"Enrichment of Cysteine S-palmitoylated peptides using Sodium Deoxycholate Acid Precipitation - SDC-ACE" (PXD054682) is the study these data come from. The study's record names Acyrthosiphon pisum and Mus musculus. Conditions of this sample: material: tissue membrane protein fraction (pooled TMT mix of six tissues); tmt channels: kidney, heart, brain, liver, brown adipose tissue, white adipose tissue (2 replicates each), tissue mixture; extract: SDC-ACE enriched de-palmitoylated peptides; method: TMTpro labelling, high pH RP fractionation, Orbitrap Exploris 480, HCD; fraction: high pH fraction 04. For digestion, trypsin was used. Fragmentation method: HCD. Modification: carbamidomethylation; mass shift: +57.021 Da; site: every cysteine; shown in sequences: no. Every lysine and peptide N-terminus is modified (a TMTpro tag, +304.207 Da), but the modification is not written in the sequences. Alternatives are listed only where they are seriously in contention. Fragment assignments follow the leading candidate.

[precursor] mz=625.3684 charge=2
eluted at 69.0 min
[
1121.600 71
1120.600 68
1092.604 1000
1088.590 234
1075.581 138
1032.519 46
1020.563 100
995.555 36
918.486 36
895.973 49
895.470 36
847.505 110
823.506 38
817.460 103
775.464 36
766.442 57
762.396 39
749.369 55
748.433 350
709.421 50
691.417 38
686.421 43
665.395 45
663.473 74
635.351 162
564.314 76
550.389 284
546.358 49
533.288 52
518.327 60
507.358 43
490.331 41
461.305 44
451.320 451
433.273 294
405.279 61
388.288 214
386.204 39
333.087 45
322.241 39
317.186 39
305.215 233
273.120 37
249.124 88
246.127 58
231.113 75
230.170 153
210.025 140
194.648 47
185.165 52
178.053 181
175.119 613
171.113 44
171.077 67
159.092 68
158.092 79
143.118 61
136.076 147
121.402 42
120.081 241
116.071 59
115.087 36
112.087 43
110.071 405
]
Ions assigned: imm R-NH3 112.087; y1-NH3 158.092; y1 175.119; y2-NH3 273.120; tag ion 305.215; y3-NH3 386.204; a1 405.279; b1 433.273; b2 564.314; b3 635.351; y6 686.421; b4 748.433; y7 817.460; b5 847.505
Possible peptides:
#1 QMALVLDR - almost certain
Calculated monoisotopic mass: 1248.7185 Da; Bond coverage: 6 of 7; Source protein: Triokinase/FMN cyclase (Tkfc, Q8VC30)